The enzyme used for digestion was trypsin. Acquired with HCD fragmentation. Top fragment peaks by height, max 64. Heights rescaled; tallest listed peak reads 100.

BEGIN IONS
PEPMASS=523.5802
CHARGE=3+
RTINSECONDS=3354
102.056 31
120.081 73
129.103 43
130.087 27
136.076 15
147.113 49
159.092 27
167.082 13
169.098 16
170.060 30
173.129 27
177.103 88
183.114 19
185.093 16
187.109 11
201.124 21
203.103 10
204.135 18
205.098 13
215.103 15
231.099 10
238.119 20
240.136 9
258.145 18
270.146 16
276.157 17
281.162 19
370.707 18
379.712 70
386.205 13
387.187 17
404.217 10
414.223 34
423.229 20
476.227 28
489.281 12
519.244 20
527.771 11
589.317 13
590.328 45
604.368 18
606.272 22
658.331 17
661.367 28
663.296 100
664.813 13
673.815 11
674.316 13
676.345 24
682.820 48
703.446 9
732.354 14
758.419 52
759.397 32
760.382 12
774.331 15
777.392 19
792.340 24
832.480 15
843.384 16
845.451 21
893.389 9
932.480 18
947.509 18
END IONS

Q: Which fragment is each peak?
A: y1 +K = 147.11; y2 +E = 276.16; y3 +Q = 404.22; y4 +D = 519.24; y5 +S = 606.27; y6 +G = 663.30; y7 +E = 792.34; y8 +T = 893.39; y12²⁺ = 682.82; b2 +GF = 205.10; b4 +DR = 476.23; b5 +L = 589.32; b6 +S = 676.35; b7 +T = 777.39; y1-H2O = 129.10; y1-NH3 = 130.09; y2-H2O = 258.15; y3-H2O = 386.21; y3-NH3 = 387.19; y7-H2O = 774.33; y12-H2O²⁺ = 673.82; b6-H2O = 658.33; a2 = 177.10; int LS-CO = 173.13; int LS-H2O = 183.11; int LS = 201.12; int TE-CO = 203.10; int TE = 231.10; imm(E) = 102.06; imm(F) = 120.08; y12-H2O²⁺ 13C = 674.32

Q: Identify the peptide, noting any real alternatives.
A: GFDRLSTEGSDQEK
Confidence: 99%
Alternative assignments: none

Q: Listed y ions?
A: y1, y2, y3, y4, y5, y6, y7, y8 and y12.

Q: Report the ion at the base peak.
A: Ion: y6. m/z: 663.296. Corresponds to the last 6 residues (GSDQEK), charge 1+.

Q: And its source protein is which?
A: Peptidyl-glycine alpha-amidating monooxygenase (PAM, P19021), residues 937 to 950.

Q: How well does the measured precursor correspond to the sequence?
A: The theoretical m/z is 523.5778, which gives an error of +4.7 ppm.